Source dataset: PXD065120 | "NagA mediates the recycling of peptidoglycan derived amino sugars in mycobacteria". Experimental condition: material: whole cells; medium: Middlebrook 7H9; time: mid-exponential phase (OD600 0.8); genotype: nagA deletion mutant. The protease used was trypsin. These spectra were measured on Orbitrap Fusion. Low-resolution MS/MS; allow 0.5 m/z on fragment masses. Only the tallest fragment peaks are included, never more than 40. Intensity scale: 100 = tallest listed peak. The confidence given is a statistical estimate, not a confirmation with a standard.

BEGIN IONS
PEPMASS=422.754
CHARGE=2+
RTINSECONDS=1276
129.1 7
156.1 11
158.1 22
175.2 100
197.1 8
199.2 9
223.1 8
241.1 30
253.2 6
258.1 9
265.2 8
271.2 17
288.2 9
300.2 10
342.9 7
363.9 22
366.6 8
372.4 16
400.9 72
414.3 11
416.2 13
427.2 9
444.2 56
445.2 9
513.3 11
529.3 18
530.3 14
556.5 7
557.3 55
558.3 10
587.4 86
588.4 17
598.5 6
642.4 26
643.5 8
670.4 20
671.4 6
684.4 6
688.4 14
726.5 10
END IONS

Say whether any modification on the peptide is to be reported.
No.

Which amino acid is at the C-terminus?
R, that is, arginine.

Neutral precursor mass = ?
Evaluating 2 × (m/z − 1.00728) gives 843.493 Da.

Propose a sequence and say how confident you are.
TRGEILR
Confidence in the match: 99%

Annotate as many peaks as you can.
158.1 y_1-NH3, 175.2 y_1, 241.1 b_2-NH3, 258.1 b_2, 271.2 y_2-NH3, 288.2 y_2, 372.4 y_6^2, 416.2 a_4, 427.2 b_4-NH3, 444.2 b_4, 445.2 b_4 isotope, 513.3 y_4-NH3, 529.3 a_5, 530.3 y_4, 557.3 b_5, 558.3 b_5 isotope, 587.4 y_5, 588.4 y_5 isotope, 642.4 a_6, 670.4 b_6, 671.4 b_6 isotope, 726.5 y_6-NH3